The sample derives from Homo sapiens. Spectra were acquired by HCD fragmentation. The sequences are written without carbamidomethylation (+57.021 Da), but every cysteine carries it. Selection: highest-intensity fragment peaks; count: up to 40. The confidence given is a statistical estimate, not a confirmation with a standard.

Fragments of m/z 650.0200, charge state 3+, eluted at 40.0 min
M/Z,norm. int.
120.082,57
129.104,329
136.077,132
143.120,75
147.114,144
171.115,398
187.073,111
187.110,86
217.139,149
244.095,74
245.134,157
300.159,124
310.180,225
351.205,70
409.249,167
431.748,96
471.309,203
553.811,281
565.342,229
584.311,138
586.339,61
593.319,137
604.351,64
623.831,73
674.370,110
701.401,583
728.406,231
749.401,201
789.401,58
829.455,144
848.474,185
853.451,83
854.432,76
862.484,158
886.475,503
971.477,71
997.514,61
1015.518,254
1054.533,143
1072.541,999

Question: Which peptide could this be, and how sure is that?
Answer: YTKIEKIGEGTYGVVYK - high

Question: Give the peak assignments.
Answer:
1072.541,y10
886.475,y8
171.115,IG internal
129.104,y1-H2O
1015.518,y9
728.406,y6
565.342,y5
310.180,y2
409.249,y3
147.114,y1
829.455,y7
1054.533,y10-H2O
584.311,y11-H2O^2
593.319,y11^2
136.077,imm(Y)
300.159,IGE internal
187.073,GE internal
143.120,IG-CO internal
244.095,GEG internal
997.514,y9-H2O

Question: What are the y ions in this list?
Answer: y1, y2, y3, y5, y6, y7, y8, y9, y10 and y11.

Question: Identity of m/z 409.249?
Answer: m/z: 409.249 | Ion: y3 | Description: the last 3 residues (VYK), charge 1+

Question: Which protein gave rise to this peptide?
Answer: Cyclin-dependent kinase 1 (CDK1, P06493), residues 4 to 20.